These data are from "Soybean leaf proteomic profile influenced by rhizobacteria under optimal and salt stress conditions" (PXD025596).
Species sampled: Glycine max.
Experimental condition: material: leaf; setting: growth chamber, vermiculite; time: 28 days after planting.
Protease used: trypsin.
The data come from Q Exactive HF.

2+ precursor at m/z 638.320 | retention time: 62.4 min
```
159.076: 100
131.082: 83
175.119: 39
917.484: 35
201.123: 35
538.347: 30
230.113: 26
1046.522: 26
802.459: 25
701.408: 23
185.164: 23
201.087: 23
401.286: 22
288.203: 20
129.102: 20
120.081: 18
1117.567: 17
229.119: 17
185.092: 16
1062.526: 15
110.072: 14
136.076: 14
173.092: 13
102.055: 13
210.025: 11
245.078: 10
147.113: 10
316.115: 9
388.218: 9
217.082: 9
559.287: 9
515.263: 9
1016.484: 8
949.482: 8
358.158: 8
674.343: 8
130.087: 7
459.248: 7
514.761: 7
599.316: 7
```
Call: SAAEDTYHIIR
Chance of being right: 99%
Other possibilities: none
Mods: none; Theoretical neutral mass: 1274.6255 Da; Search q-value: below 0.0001; Protein match: Outer envelope pore protein 16, chloroplastic (LOC100796140, C6TFJ4); Precursor neutral mass: 1274.625 Da
Marked peaks:
- y1 +R, 175.119
- y2 +I, 288.203
- y3 +I, 401.286
- y4 +H, 538.347
- y5 +Y, 701.408
- y6 +T, 802.459
- y7 +D, 917.484
- y7++, 459.248
- y8 +E, 1046.522
- y9 +A, 1117.567
- y9++, 559.287
- b2 +SA, 159.076
- b3 +A, 230.113
- y8-H2O++, 514.761
- a2, 131.082
- int(AE-CO), 173.092
- int(AE), 201.087
- int(DT), 217.082
- int(ED), 245.078
- int(AED), 316.115
- int(TYHI), 515.263
- imm E, 102.055
- imm H, 110.072
- imm Y, 136.076